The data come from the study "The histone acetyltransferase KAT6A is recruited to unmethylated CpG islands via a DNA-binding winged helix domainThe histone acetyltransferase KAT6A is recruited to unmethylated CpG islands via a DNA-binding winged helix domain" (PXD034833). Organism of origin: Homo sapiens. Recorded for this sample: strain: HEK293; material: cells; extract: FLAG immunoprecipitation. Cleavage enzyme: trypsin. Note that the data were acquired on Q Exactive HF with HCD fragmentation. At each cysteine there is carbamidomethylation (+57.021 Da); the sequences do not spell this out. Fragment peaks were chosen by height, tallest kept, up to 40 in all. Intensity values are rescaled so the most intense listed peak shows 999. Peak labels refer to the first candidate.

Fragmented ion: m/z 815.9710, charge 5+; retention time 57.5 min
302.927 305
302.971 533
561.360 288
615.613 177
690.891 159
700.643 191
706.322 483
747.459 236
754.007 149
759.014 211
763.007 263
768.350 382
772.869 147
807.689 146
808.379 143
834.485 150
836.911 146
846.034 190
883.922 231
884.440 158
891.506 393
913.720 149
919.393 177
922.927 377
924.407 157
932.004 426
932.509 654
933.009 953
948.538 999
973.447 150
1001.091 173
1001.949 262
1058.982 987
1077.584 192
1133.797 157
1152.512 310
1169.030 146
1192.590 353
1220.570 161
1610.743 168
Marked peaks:
- 561.360: y5+
- 615.613: b16+++
- 706.322: b19+++
- 747.459: y7+
- 768.350: b20+++
- 834.485: y8+
- 836.911: b14++
- 891.506: y9+
- 922.927: b16++
- 948.538: y10+
- 973.447: b17++
- 1001.949: b18++
- 1058.982: b19++
- 1077.584: y11+
- 1192.590: y12+
- 1610.743: y16+
Candidate peptides:
- RLAESSKQDRENEEGDTGNWYSSDEDEGGSSVTSILK | 0.90
Modifications: none; Chemical formula: C166H259N49O71; Calculated mass: 4074.8162 Da; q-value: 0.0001; Source protein: Zinc finger CCCH domain-containing protein 4 (ZC3H4, Q9UPT8); Taxon: Homo sapiens; Order not shown by the fragments: R1-E14, G15-D16, S22-E25, S31-V32, T33-K37